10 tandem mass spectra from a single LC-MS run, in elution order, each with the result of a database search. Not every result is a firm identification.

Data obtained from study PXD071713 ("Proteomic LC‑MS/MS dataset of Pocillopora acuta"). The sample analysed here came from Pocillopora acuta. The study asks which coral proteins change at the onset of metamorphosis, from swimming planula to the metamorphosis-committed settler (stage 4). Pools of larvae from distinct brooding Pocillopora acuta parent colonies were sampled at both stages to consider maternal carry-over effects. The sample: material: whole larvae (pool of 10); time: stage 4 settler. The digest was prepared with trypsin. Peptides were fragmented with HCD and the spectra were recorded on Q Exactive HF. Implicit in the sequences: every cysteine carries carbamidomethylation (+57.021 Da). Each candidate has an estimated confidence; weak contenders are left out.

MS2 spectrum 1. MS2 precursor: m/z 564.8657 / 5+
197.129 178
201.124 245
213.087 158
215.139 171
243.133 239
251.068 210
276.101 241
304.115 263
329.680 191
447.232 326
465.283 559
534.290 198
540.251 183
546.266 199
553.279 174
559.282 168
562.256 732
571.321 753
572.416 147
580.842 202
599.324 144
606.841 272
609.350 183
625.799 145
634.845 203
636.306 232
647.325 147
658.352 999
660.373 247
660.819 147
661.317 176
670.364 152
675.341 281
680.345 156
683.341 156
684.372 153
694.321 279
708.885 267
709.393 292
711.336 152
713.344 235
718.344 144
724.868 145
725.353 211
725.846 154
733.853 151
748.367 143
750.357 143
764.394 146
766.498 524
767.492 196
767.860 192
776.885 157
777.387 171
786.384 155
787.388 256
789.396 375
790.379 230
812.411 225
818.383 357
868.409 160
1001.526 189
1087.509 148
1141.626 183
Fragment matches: 658.35 is y7, 818.38 is y14^2+, 694.32 is y12^2+, 787.39 is y8, 201.12 is y2-17, 636.31 is y17^3+, 534.29 is b4, 767.86 is y13^2+, 329.68 is y7^2+, 1087.51 is y10, 625.80 is y11^2+
Sequence: YKIEYSEDGVTFHYYHEPGQSAAK as its M+1 isotope 0.45; YKLEYSEDGVTFHYYHEPGQSAAK as its M+1 isotope 0.45
These differ only by I and L, which have the same mass.

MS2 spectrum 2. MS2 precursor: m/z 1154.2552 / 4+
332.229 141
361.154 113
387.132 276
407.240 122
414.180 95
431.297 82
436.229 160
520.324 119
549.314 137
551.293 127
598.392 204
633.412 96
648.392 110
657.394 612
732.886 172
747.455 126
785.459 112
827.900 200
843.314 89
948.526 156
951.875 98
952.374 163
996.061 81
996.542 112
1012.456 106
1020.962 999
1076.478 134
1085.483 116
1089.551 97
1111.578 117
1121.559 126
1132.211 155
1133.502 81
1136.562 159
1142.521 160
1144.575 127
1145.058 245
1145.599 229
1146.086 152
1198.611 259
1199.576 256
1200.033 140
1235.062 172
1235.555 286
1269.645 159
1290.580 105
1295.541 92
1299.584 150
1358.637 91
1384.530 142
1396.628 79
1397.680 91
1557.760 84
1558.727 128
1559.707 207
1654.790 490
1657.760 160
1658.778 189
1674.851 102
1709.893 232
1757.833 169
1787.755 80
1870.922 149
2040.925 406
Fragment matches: 1020.96 is y17^2+, 657.39 is y6, 1654.79 is y14, 2040.93 is y17, 1235.56 is y21^2+ M+1, 387.13 is int(EPC), 1198.61 is y10, 827.90 is y14^2+, 1235.06 is y21^2+, 952.37 is b17^2+ M+1, 1269.65 is y11, 948.53 is y8, 332.23 is y3, 1076.48 is y18-18^2+, 1558.73 is y27^2+, 1111.58 is y9, 1085.48 is y18^2+, 361.15 is b3, 785.46 is y7, 1012.46 is y17-17^2+, 1290.58 is y22-17^2+, 951.88 is b17^2+, 414.18 is b4-18, 1295.54 is b11, 1557.76 is y13, 431.30 is y4, 1133.50 is y19-17^2+, 1787.76 is b16
Sequence: VCTAQCYAGHFSNSGFDLQADLEPCEPCQASYYQPEVGKK as its M+2 isotope 0.70; VCTAQCYAGHFSN[Deamidated]SGFDLQADLEPCEPCQASYYQPEVGKK as its M+1 isotope 0.10; VCTAQCYAGHFSNSGFDLQ[Deamidated]ADLEPCEPCQASYYQPEVGKK as its M+1 isotope 0.10
Either deamidation, or the instrument picked a heavier isotope.

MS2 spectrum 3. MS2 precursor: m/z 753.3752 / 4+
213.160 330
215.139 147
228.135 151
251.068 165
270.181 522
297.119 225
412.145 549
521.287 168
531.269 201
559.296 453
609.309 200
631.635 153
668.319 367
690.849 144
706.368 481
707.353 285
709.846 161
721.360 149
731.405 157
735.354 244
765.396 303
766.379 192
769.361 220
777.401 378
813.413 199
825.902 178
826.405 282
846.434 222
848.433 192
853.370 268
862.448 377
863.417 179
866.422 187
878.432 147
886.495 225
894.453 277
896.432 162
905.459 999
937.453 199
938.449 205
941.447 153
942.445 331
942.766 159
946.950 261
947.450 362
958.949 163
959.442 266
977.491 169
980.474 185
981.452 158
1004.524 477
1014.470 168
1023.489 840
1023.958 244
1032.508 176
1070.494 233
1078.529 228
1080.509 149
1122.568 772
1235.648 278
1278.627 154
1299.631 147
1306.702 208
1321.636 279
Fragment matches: 905.46 is y10, 270.18 is int(GVI), 706.37 is y7, 1004.52 is y11, 559.30 is y6, 777.40 is y8, 668.32 is b6, 947.45 is b17^2+, 826.41 is b15^2+ M+1, 769.36 is b14^2+, 938.45 is b17-18^2+, 848.43 is y9, 825.90 is b15^2+, 521.29 is b5, 228.14 is int(VGA)
Sequence: NHGVIM[Oxidation]PDANKENTINQ[Deamidated]LVGAAFGAAGQR 0.35; NHGVIM[Oxidation]PDANKENTIN[Deamidated]QLVGAAFGAAGQR 0.35; NHGVIM[Oxidation]PDANKENTINQLVGAAFGAAGQR as its M+1 isotope 0.15; another sequence or form 0.15

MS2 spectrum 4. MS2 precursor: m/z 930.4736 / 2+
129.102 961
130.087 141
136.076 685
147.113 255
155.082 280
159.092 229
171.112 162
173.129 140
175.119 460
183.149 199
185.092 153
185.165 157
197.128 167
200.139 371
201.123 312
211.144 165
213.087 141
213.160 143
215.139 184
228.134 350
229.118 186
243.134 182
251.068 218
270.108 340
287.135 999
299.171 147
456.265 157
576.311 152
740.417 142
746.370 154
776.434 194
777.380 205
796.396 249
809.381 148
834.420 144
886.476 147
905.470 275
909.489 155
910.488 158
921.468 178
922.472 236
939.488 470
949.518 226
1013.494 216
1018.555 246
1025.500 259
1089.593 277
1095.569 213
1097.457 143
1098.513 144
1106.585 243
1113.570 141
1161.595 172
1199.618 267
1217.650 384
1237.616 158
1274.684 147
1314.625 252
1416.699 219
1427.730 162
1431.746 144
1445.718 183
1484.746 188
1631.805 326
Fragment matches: 175.12 is y1, 1217.65 is y11, 200.14 is a2, 228.13 is b2, 1089.59 is y10, 905.47 is y8, 1018.56 is y9, 776.43 is y7, 921.47 is prec-17^2+, 576.31 is y5, 299.17 is b3, 1431.75 is y13
Sequence: NIAEDVQALESLSQVSR as its M+1 isotope 0.98
PTMs: none | Chemical formula: C77H131N23O30

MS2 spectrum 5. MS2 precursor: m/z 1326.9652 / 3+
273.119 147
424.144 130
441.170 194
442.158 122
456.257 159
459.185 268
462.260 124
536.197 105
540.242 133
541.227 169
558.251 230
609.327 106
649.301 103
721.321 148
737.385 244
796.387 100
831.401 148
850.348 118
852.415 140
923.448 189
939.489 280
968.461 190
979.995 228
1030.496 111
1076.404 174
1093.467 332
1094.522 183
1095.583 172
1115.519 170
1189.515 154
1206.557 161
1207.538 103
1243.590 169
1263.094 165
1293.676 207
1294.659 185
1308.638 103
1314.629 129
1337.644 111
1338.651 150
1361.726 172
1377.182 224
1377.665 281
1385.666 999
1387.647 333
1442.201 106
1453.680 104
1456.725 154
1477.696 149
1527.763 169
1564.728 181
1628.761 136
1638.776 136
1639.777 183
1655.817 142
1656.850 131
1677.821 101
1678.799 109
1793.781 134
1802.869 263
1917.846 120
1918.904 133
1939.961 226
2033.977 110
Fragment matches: 1385.67 is y25^2+, 459.19 is b5, 1802.87 is y16, 737.39 is y6, 558.25 is b6, 1939.96 is y17, 1377.18 is y25-17^2+, 1293.68 is y12, 441.17 is b5-18, 923.45 is y8, 1639.78 is y15-17 M+1, 1076.40 is b10-17, 541.23 is b6-17, 1527.76 is y14, 1189.52 is b11-17, 1456.73 is y13, 721.32 is b7, 273.12 is b3, 1655.82 is y15, 852.42 is y7, 1638.78 is y15-17, 540.24 is b6-18, 462.26 is y4, 442.16 is b5-17, 850.35 is b8, 609.33 is y5, 1442.20 is y26^2+, 536.20 is int(YENE), 1308.64 is y23^2+
Sequence: TGNADVYENEIPGGQYTNLHFQAYSLGLADQFTDVK as its M+3 isotope 0.70; TGNADVYEN[Deamidated]EIPGGQYTNLHFQAYSLGLADQFTDVK as its M+2 isotope 0.30
Either deamidation, or the instrument picked a heavier isotope.

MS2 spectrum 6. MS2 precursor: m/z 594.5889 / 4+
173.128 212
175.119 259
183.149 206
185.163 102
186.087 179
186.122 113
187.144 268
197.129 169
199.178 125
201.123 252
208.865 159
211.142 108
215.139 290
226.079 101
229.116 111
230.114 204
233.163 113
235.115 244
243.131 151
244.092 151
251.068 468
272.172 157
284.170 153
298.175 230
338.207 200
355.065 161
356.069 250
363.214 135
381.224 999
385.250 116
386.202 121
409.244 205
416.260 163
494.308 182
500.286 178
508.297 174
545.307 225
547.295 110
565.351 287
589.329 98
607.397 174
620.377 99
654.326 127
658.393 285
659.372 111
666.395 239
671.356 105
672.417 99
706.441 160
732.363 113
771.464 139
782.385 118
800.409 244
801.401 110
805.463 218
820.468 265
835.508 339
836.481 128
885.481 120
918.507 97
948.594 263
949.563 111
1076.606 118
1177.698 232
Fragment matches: 381.22 is y3, 835.51 is y7, 215.14 is b2, 187.14 is a2, 948.59 is y8, 800.41 is b7, 1177.70 is y10, 298.18 is b3-18, 409.24 is y7-18^2+, 494.31 is y4, 607.40 is y5, 197.13 is b2-18, 284.17 is y2, 363.21 is y3-18, 386.20 is int(ANVT)
Sequence: ITTIQNELANVTQIEVIIPHK as its M+1 isotope 0.75; ITTIQN[Deamidated]ELANVTQIEVIIPHK 0.10; another sequence or form 0.15
Either deamidation, or the instrument picked a heavier isotope.

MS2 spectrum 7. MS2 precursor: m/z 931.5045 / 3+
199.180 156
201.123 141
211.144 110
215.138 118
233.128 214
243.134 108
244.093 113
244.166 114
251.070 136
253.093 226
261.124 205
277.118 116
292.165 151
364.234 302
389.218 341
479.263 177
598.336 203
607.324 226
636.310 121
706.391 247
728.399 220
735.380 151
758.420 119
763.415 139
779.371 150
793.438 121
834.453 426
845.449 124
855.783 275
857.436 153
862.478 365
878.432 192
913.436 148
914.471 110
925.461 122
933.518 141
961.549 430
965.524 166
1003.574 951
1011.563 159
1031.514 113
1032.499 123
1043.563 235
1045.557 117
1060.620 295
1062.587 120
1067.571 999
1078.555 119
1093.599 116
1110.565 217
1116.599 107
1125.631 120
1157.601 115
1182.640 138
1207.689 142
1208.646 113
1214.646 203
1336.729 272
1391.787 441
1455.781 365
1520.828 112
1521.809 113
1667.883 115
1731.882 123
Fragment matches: 1067.57 is y9, 1003.57 is y9-64, 1391.79 is y12-64, 961.55 is b9, 862.48 is b8, 1455.78 is y12, 389.22 is int(PYK), 364.23 is b3, 1060.62 is b10, 855.78 is y22^3+, 1336.73 is b12, 706.39 is b6, 1043.56 is y18^2+, 607.32 is b5, 253.09 is int(HD), 728.40 is y12^2+, 233.13 is int(PY-28), 261.12 is int(PY), 598.34 is y10^2+, 1214.65 is y21^2+, 479.26 is b4, 965.52 is y16^2+, 1011.56 is y18-64^2+, 199.18 is a2, 857.44 is y7, 292.17 is int(YK), 1207.69 is b11, 933.52 is y16-64^2+, 763.42 is b7, 1182.64 is y21-64^2+, 845.45 is b8-17, 1731.88 is y14, 793.44 is y7-64, 277.12 is int(FE), 244.09 is int(DQ), 1520.83 is y13-64, 211.14 is int(PL)
Sequence: LLHDQVGVVVFEPYKPLFM[Oxidation]LAFGR as its M+1 isotope 0.99
PTMs: oxidation on M19 | Chemical formula: C134H203N31O32S

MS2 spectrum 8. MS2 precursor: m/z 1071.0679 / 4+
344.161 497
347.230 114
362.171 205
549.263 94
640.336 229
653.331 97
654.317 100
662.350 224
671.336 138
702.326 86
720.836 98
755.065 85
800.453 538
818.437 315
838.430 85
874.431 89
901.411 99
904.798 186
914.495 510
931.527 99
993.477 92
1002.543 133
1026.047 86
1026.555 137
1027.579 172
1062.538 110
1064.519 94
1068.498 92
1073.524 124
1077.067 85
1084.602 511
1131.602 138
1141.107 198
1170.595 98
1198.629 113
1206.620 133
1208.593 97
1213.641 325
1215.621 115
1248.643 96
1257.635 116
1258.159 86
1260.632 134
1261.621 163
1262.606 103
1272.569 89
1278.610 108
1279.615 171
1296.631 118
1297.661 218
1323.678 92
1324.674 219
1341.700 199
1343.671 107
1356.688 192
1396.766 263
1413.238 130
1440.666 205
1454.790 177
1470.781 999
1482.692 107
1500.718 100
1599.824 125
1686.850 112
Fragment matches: 800.45 is y7, 1084.60 is y10, 914.50 is y8, 1213.64 is y11, 1396.77 is b13, 662.35 is y12-18^2+, 1324.67 is y12-17, 1341.70 is y12, 1141.11 is b21^2+, 1356.69 is b25^2+, 904.80 is b25^3+, 1454.79 is y13, 1027.58 is y9, 1026.56 is b19^2+ M+1, 1206.62 is b22^2+, 1413.24 is b26^2+, 347.23 is y3, 1198.63 is b11, 1248.64 is b23-17^2+, 1323.68 is y12-18, 1026.05 is b19^2+, 838.43 is b23^3+
Sequence: LTGTPSIHLMFVVKPSENVTEMTQALLQEGINPDQLTVK as its M+2 isotope 0.90
PTMs: none | Chemical formula: C189H312N48O60S2

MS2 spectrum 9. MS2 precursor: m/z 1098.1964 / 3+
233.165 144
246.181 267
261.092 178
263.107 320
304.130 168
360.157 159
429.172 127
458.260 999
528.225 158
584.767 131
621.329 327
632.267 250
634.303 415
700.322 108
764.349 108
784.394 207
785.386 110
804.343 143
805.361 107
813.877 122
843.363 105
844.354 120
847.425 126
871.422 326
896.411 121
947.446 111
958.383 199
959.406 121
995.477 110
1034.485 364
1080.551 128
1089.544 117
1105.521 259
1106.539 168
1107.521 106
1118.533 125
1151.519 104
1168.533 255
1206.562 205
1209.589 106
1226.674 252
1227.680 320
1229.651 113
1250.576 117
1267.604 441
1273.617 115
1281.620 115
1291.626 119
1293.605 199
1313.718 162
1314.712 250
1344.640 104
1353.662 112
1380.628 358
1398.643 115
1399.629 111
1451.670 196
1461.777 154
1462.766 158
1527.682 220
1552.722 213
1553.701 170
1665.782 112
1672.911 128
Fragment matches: 458.26 is y4, 1267.60 is b13, 1034.49 is y8, 1380.63 is y12, 621.33 is y5, 871.42 is y7, 246.18 is y2, 1105.52 is y9, 1168.53 is b12, 632.27 is b7, 1527.68 is b15, 1552.72 is y14, 784.39 is y6, 1206.56 is y10, 958.38 is b10, 1293.61 is y11, 1451.67 is y13, 261.09 is int(ME), 360.16 is int(VME), 844.35 is b9, 1250.58 is b13-17, 1398.64 is b14, 1273.62 is y23-17^2+, 1665.78 is y15, 947.45 is y17^2+, 1151.52 is b12-17
Sequence: GVGMTADPDNPLVMEVLTASSTAYSYYPDVK as its M+1 isotope 0.90
PTMs: none | Chemical formula: C145H223N33O50S2

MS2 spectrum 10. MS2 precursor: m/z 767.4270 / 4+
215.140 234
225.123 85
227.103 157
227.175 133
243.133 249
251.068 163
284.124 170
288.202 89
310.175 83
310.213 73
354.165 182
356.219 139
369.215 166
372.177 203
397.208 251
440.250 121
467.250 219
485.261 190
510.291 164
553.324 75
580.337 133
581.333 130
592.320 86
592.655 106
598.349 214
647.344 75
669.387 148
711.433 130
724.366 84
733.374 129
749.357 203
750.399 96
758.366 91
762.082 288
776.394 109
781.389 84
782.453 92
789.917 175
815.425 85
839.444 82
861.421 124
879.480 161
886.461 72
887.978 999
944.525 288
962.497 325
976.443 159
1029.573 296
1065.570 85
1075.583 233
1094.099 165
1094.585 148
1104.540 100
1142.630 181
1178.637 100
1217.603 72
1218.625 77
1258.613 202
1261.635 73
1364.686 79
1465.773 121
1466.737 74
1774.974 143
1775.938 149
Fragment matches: 887.98 is y15^2+, 1029.57 is y18^2+, 762.08 is y20^3+, 944.53 is y16^2+, 397.21 is int(PEGI), 243.13 is b2, 215.14 is a2, 467.25 is b4-18, 598.35 is b5, 372.18 is b3, 485.26 is b4, 354.17 is b3-18, 1142.63 is y20^2+, 789.92 is y13^2+, 284.12 is int(PEG), 1094.10 is y19^2+, 510.29 is int(PEGII), 879.48 is y15-17^2+, 976.44 is y8, 227.10 is int(PE), 1774.97 is y15, 356.22 is int(LEL), 227.18 is int(LL), 580.34 is b5-18, 711.43 is b6, 733.37 is y12^2+, 861.42 is y7, 592.66 is y15^3+ M+1, 1104.54 is y9, 782.45 is b7, 592.32 is y15^3+, 225.12 is b2-18, 1065.57 is b10, 781.39 is y13-17^2+, 724.37 is y6, 310.18 is y2, 839.44 is y14^2+, 1364.69 is y11, 310.21 is int(IPV), 1217.60 is y10
Sequence: ELELLIAPEGIIPVLTFLKDHTNAQYK as its M+1 isotope 0.99
PTMs: none | Chemical formula: C143H229N33O41